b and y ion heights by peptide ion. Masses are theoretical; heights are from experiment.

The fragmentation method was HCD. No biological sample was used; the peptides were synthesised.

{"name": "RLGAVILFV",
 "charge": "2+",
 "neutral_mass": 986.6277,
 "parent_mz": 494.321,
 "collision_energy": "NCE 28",
 "data": {"118.0863": [96, "y1"], "265.1547": [364, "y2"], "305.7054": [35, "b6²⁺"], "362.2474": [52, "b7²⁺"], "398.2510": [16, "b4"], "497.3195": [133, "b5"], "610.4035": [554, "b6"], "723.4875": [1000, "b7"], "870.5560": [198, "b8"]}}

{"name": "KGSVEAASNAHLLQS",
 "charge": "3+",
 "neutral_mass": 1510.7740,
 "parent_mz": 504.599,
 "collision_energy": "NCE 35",
 "data": {"106.0499": [408, "y1"], "186.1237": [26, "b2"], "234.1084": [46, "y2"], "273.1557": [16, "b3"], "286.6556": [30, "b6²⁺"], "299.1714": [3, "y5²⁺"], "365.6901": [15, "b8²⁺"], "372.2242": [109, "b4"], "422.7116": [14, "b9²⁺"], "458.2302": [36, "b10²⁺"], "501.2667": [204, "b5"], "526.7596": [1000, "b11²⁺"], "572.3038": [323, "b6"], "583.3016": [462, "b12²⁺"], "620.3200": [4, "y12²⁺"], "639.8437": [134, "b13²⁺"], "643.3409": [113, "b7"], "668.3726": [4, "y6"], "703.8730": [31, "b14²⁺"], "730.3730": [25, "b8"], "782.4155": [5, "y7"], "844.4159": [30, "b9"], "869.4476": [11, "y8"], "915.4531": [244, "b10"], "1052.5120": [21, "b11"]}}

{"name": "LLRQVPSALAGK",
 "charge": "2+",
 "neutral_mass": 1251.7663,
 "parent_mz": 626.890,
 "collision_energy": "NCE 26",
 "data": {"147.1128": [460, "y1"], "204.1343": [1000, "y2"], "275.1714": [798, "y3"], "383.2765": [75, "b3"], "433.2664": [293, "b8²⁺"], "489.8084": [315, "b9²⁺"], "525.3269": [276, "b10²⁺"], "610.4035": [588, "b5"], "643.3774": [634, "y7"], "794.4883": [95, "b7"], "865.5254": [501, "b8"], "978.6095": [813, "b9"], "1049.6466": [998, "b10"], "1106.6681": [392, "b11"]}}

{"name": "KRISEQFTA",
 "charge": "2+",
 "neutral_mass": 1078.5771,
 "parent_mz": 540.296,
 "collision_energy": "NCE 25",
 "data": {"191.1026": [447, "y2"], "285.2033": [28, "b2"], "307.6847": [3, "b5²⁺"], "338.1711": [86, "y3"], "371.7140": [66, "b6²⁺"], "398.2874": [17, "b3"], "445.2481": [502, "b7²⁺"], "466.2296": [24, "y4"], "485.3195": [17, "b4"], "495.7720": [1000, "b8²⁺"], "595.2722": [3, "y5"], "614.3621": [66, "b5"], "742.4206": [166, "b6"], "795.3883": [6, "y7"], "889.4890": [266, "b7"], "951.4894": [15, "y8"], "990.5367": [7, "b8"]}}

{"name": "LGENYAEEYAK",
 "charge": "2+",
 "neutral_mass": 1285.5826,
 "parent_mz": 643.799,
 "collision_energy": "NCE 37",
 "data": {"147.1128": [556, "y1"], "171.1128": [915, "b2"], "218.1499": [801, "y2"], "300.1554": [250, "b3"], "355.6714": [4, "y6²⁺"], "381.2133": [1000, "y3"], "414.1983": [103, "b4"], "437.2031": [21, "y7²⁺"], "510.2558": [681, "y4"], "577.2617": [51, "b5"], "639.2985": [645, "y5"], "648.2988": [5, "b6"], "710.3356": [985, "y6"], "873.3989": [350, "y7"], "906.3840": [6, "b8"], "987.4418": [226, "y8"], "1116.4844": [52, "y9"], "1173.5059": [287, "y10"]}}

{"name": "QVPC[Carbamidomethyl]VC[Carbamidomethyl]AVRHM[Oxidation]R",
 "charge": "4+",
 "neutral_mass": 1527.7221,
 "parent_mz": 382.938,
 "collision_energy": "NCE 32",
 "data": {"175.1190": [591, "y1"], "228.1343": [378, "b2"], "308.1608": [107, "y4²⁺"], "322.1544": [31, "y2"], "325.1870": [40, "b3"], "357.6950": [247, "y5²⁺"], "393.2136": [729, "y6²⁺"], "434.5390": [147, "y10³⁺"], "459.2133": [38, "y3"], "473.2289": [1000, "y7²⁺"], "485.2177": [270, "b4"], "522.7631": [337, "y8²⁺"], "602.7784": [464, "y9²⁺"], "651.3048": [35, "y10²⁺"]}}

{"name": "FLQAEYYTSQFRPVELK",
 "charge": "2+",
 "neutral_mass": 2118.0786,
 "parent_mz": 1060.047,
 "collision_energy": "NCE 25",
 "data": {"147.1128": [166, "y1"], "260.1969": [794, "y2"], "261.1598": [251, "b2"], "389.2183": [651, "b3"], "389.2395": [138, "y3"], "460.2554": [373, "b4"], "585.3607": [643, "y5"], "589.2980": [553, "b5"], "741.4617": [376, "y6"], "752.3614": [427, "b6"], "765.9012": [169, "y12²⁺"], "767.8699": [72, "b12²⁺"], "830.4225": [203, "y13²⁺"], "865.9305": [436, "b14²⁺"], "865.9410": [436, "y14²⁺"], "888.5302": [332, "y7"], "915.4247": [273, "b7"], "929.9703": [961, "y15²⁺"], "986.5124": [226, "y16²⁺"], "986.9938": [414, "b16²⁺"], "1016.4724": [89, "b8"], "1016.5887": [265, "y8"], "1103.6207": [735, "y9"], "1204.6685": [952, "y10"], "1231.5630": [43, "b10"], "1367.7318": [933, "y11"], "1378.6313": [101, "b11"], "1530.7952": [1000, "y12"], "1534.7325": [460, "b12"], "1659.8376": [429, "y13"], "1730.8536": [440, "b14"], "1730.8748": [440, "y14"], "1858.9333": [54, "y15"], "1859.8962": [340, "b15"], "1972.9803": [82, "b16"]}}

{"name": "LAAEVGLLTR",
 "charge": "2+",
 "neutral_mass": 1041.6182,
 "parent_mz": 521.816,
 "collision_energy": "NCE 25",
 "data": {"175.1190": [33, "y1"], "185.1284": [695, "b2"], "256.1656": [224, "b3"], "276.1666": [95, "y2"], "329.7159": [32, "y6²⁺"], "385.2082": [264, "b4"], "389.2507": [140, "y3"], "394.2372": [14, "y7²⁺"], "429.7558": [117, "y8²⁺"], "465.2744": [30, "y9²⁺"], "484.2766": [151, "b5"], "502.3347": [102, "y4"], "541.2980": [33, "b6"], "559.3562": [1000, "y5"], "654.3821": [31, "b7"], "658.4246": [585, "y6"], "767.4662": [13, "b8"], "787.4672": [318, "y7"], "858.5043": [841, "y8"], "868.5139": [5, "b9"], "929.5414": [208, "y9"]}}

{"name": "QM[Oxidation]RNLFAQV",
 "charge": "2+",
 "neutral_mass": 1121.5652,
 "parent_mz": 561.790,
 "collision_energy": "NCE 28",
 "data": {"118.0863": [141, "y1"], "246.1448": [409, "y2"], "276.1013": [99, "b2"], "317.1819": [167, "y3"], "330.1683": [241, "b5²⁺"], "403.7025": [342, "b6²⁺"], "432.2024": [51, "b3"], "439.2211": [424, "b7²⁺"], "503.2504": [296, "b8²⁺"], "546.2453": [149, "b4"], "659.3293": [478, "b5"], "806.3978": [668, "b6"], "847.4785": [102, "y7"], "877.4349": [1000, "b7"], "1005.4935": [142, "b8"]}}